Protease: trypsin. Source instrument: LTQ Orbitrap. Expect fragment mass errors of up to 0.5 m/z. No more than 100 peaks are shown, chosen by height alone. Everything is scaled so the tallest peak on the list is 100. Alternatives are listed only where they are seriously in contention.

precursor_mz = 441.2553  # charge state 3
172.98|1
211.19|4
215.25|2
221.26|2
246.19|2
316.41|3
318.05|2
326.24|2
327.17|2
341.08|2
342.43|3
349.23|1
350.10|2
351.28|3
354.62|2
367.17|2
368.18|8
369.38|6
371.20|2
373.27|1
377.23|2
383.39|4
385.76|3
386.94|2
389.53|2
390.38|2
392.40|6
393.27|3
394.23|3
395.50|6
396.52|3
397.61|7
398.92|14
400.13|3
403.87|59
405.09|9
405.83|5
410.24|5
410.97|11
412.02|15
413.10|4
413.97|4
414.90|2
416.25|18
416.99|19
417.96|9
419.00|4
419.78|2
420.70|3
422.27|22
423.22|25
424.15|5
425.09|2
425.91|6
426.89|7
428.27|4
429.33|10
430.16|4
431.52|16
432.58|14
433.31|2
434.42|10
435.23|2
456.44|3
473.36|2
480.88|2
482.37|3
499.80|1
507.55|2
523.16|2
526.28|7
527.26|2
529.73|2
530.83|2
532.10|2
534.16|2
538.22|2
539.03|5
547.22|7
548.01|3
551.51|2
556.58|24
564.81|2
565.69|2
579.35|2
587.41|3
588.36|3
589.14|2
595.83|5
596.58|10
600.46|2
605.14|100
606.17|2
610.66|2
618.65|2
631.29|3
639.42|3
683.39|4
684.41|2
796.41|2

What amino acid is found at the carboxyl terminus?
Lysine, written K.

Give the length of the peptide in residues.
12 residues.

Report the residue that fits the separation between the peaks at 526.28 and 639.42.
Gap: 113.14 | Match: leucine or isoleucine (L/I) | Residue mass: 113.08

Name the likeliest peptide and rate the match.
IPSLDLSNVHVK
Match confidence: 99%
Other possibilities: none

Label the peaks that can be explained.
605.14	y11(2+)
403.87	y11(3+)
556.58	y10(2+)
398.92	y7(2+)
596.58	y5 or y11-17(2+)
526.28	b5
211.19	b2
683.39	y6
639.42	b6
482.37	y4
684.41	y6 iso1
527.26	b5 iso1

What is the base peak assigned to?
m/z 605.14 is assigned as y11(2+), that is, the last 11 residues (PSLDLSNVHVK), charge 2+.

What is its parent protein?
Replication factor C subunit 1 (RFC1, P38630), residues 113 to 124.

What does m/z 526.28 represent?
m/z 526.28 is assigned as b5, that is, the first 5 residues (IPSLD), charge 1+.